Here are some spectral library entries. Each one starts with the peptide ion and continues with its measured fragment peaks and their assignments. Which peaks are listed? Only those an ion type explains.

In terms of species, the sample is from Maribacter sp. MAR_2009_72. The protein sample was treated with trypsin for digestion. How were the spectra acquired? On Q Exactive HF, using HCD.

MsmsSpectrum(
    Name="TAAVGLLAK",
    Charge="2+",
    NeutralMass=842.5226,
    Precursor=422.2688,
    Mz=np.array([72.081, 74.061, 84.081, 86.097, 129.102, 130.086, 143.118, 145.097, 147.113, 155.082, 171.112, 173.092, 200.138, 218.151, 226.119, 228.135, 244.129, 270.181, 284.197, 313.224, 331.235, 341.219, 355.233, 501.340, 600.410, 671.442, 742.480]),
    y=np.array([11, 26, 13, 26, 17, 5, 7, 100, 13, 3, 5, 63, 3, 12, 4, 4, 15, 2, 6, 6, 11, 8, 5, 25, 15, 27, 3]),
    ann=["imm. V", "a1", "imm. K-NH3", "imm. L/I", "y1-H2O", "y1-NH3", "internal-AV-CO", "a2", "y1", "b2-H2O", "internal-AV", "b2", "y2-H2O", "y2", "b3-H2O", "internal-AVG", "b3", "internal-VGL", "internal-GLL", "y3-H2O", "y3", "internal-AVGL", "internal-GLLA", "y5", "y6", "y7", "y8"]
)
Estimated probability: 99%

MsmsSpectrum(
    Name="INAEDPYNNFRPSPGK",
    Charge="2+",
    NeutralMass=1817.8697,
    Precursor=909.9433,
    Mz=np.array([129.102, 136.076, 147.113, 186.087, 211.107, 228.134, 283.174, 299.171, 301.186, 315.129, 316.112, 428.214, 430.157, 467.258, 485.271, 526.214, 543.240, 630.313, 638.823, 641.375, 696.336, 760.858, 788.441, 792.374, 796.378, 844.879, 853.400, 901.430, 902.485, 1016.523, 1179.582, 1259.621, 1276.642, 1334.609, 1374.649, 1391.667, 1518.688, 1520.710, 1591.743]),
    y=np.array([5, 3, 2, 10, 5, 32, 3, 18, 16, 6, 6, 6, 12, 3, 9, 5, 18, 10, 46, 9, 13, 4, 9, 6, 14, 4, 11, 8, 9, 13, 6, 12, 100, 10, 7, 21, 4, 9, 9]),
    ann=["y1-H2O", "imm. Y", "y1", "internal-NA", "b2-NH3", "b2", "y3-H2O", "b3", "y3", "internal-NAE", "internal-AED", "b4", "internal-NAED", "y5-H2O", "y5", "b5-NH3", "b5", "y11-NH3^2+", "y11^2+", "y6", "y12^2+", "y13^2+", "y7", "internal-PYNNFR", "y14^2+", "y15-NH3^2+", "y15^2+", "parent-NH3^2+", "y8", "y9", "y10", "y11-NH3", "y11", "b11", "y12-NH3", "y12", "b13", "y13", "y14"]
)
Estimated probability: 99%